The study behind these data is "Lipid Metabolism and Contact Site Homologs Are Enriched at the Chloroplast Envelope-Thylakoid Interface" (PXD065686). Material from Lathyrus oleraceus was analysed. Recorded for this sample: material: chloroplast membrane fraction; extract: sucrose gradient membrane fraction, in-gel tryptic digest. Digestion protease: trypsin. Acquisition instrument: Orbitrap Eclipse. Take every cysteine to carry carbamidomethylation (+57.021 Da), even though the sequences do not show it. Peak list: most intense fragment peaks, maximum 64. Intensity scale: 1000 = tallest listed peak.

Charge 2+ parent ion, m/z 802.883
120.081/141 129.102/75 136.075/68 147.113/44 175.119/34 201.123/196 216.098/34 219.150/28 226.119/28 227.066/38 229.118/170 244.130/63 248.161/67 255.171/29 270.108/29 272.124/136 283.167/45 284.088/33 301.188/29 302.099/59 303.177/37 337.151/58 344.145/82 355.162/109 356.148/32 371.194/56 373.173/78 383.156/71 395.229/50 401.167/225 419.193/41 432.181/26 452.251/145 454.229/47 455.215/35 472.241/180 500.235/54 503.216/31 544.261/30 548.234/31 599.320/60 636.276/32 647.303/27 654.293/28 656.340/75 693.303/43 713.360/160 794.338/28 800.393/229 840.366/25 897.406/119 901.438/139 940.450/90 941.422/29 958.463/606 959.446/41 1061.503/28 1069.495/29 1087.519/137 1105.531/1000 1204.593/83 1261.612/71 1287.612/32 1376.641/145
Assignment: VEDGVFGTSGGFGFTK
Confidence: 99%
Lower-ranked matches: none in contention
Modified residues: none
Chemical formula: C73H105N17O24
Calculated monoisotopic mass: 1603.7518 Da
Share of listed intensity explained: 78%
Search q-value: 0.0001
Protein's organism: Pisum sativum
Measured neutral mass: 1603.751 Da
Marked peaks: 120.081 = immonium F | 129.102 = y1-H2O | 147.113 = y1 | 201.123 = a2 | 229.118 = b2 | 248.161 = y2 | 272.124 = int. DGV | 284.088 = int. EDG-H2O | 302.099 = int. EDG | 344.145 = b3 | 373.173 = a4 | 383.156 = b4-H2O | 395.229 = y3 | 401.167 = b4 | 419.193 = int. DGVF | 452.251 = y4 | 472.241 = a5 | 500.235 = b5 | 544.261 = y11-H2O^2 | 599.320 = y5 | 647.303 = b6 | 656.340 = y6 | 713.360 = y7 | 800.393 = y8 | 901.438 = y9 | 940.450 = y10-H2O | 958.463 = y10 | 1087.519 = y11-H2O | 1105.531 = y11 | 1204.593 = y12 | 1261.612 = y13 | 1376.641 = y14